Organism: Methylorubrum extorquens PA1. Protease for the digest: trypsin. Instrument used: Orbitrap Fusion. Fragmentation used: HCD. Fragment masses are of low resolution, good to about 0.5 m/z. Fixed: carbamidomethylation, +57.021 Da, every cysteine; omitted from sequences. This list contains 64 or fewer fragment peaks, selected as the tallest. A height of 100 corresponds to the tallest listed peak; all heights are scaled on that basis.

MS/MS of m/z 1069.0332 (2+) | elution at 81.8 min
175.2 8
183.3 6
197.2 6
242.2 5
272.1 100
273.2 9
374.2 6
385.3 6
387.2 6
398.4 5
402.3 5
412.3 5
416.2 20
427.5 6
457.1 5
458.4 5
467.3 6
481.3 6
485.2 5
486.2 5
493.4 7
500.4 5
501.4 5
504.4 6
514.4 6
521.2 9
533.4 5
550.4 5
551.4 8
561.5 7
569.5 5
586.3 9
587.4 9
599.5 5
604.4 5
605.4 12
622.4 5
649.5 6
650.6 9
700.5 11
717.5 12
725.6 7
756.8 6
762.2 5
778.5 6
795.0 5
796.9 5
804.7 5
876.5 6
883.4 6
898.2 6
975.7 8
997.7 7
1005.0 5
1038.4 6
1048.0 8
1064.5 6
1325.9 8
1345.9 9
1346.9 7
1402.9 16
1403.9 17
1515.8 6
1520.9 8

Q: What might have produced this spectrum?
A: SDGNFTLGPTTAVVQVYDPR (99%)

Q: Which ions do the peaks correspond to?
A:
- b3-H2O, 242.2
- y2, 272.1
- b4, 374.2
- y3, 387.2
- a5, 493.4
- b5-NH3, 504.4
- b5, 521.2
- y4-NH3, 533.4
- y4, 550.4
- b6-H2O, 604.4
- b6-NH3, 605.4
- b6, 622.4
- y5, 649.5
- b7-H2O, 717.5
- y7, 876.5
- y8, 975.7
- y12, 1345.9
- y12 isotope, 1346.9
- y13, 1402.9
- y13 isotope, 1403.9
- y14, 1515.8

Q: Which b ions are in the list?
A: b4, b5 and b6.

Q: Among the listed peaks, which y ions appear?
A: y2, y3, y4, y5, y7, y8, y12, y13 and y14.